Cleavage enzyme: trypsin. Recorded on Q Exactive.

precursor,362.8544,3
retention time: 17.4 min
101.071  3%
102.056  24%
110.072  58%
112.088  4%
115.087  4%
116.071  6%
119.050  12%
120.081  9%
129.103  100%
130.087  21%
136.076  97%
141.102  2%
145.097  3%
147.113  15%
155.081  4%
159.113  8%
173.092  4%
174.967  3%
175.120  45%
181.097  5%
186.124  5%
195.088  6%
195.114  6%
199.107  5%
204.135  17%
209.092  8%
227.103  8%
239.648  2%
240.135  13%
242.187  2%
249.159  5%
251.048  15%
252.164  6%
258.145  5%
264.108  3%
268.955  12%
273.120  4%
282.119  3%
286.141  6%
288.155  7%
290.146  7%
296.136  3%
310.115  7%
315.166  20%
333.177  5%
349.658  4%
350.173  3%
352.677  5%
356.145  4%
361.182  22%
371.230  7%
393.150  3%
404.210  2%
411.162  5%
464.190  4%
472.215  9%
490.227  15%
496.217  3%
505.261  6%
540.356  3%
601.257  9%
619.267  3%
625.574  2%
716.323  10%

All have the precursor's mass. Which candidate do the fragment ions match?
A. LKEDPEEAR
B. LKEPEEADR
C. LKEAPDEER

B. How many b and y ions match? 4 for A, 9 for B and 4 for C.

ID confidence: 0.99
Peak assignments: 102.056 (immonium E) | 112.088 (immonium R-NH3) | 175.120 (y1) | 181.097 (y3++) | 242.187 (b2) | 273.120 (y2-NH3) | 290.146 (y2) | 349.658 (y6-H2O++) | 361.182 (y3) | 371.230 (b3) | 472.215 (y4-H2O) | 490.227 (y4) | 601.257 (y5-H2O) | 619.267 (y5) | 716.323 (y6)